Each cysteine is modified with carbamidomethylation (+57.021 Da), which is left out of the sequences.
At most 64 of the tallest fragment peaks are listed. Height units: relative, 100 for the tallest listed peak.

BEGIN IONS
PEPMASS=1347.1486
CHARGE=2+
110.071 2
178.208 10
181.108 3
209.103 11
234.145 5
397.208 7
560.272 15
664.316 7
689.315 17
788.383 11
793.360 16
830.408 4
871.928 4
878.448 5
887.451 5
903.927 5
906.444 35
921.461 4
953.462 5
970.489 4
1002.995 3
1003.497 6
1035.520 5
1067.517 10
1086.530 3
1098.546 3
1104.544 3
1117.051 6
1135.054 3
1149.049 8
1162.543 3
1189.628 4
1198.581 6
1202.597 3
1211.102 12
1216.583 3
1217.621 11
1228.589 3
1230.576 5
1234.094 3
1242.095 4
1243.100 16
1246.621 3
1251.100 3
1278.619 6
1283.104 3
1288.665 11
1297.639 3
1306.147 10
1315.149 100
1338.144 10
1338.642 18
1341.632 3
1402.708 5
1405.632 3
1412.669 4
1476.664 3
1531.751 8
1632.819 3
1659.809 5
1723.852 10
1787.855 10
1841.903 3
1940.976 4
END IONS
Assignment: HAPSRDEIPTLANEQM(+15.99)VVEYYSK (prob. 99%)
Modifications: oxidation on M16
Formula: C117H181N31O40S
Error: +0.9 ppm
Explained intensity: 86%
Measured neutral mass: 2692.283 Da
Residues whose order the peaks leave open: P3-D6, S22-K23
Peak annotations: 234.145 [y2], 397.208 [y3], 560.272 [y4], 689.315 [y5], 788.383 [y6], 887.451 [y7], 1162.543 [y9], 1405.632 [y11], 1476.664 [y12], 1787.855 [y15], 1243.100 [y21(2+)], 1278.619 [y22(2+)], 209.103 [b2], 664.316 [b6], 793.360 [b7], 906.444 [b8], 1003.497 [b9], 1104.544 [b10], 1217.621 [b11], 1288.665 [b12], 1402.708 [b13], 1531.751 [b14], 1659.809 [b15], 830.408 [b15(2+)], 903.927 [b16(2+)], 953.462 [b17(2+)], 1002.995 [b18(2+)], 1067.517 [b19(2+)], 1149.049 [b20(2+)], 1230.576 [b21(2+)], 970.489 [y8-CH4SO], 1098.546 [y9-CH4SO], 1341.632 [y11-CH4SO], 1412.669 [y12-CH4SO], 1723.852 [y15-CH4SO], 1211.102 [y21-CH4SO(2+)], 1234.094 [y21-H2O(2+)], 1246.621 [y22-CH4SO(2+)], 1086.530 [b10-H2O], 1841.903 [b17-CH4SO], 1940.976 [b18-CH4SO], 181.108 [a2], 878.448 [a8], 1189.628 [a11], 1315.149 [prec-CH4SO(2+)], 1338.144 [prec-H2O(2+)], 1338.642 [prec-NH3(2+)], 110.071 [immonium H]

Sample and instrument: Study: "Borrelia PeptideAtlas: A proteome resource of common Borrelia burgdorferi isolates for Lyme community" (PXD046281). The biological source of the sample is Borreliella burgdorferi. Experimental condition: run type: fraction series; strain: B31-5A4; extract: total proteome, high pH reversed-phase fractionation; fraction: fraction 1.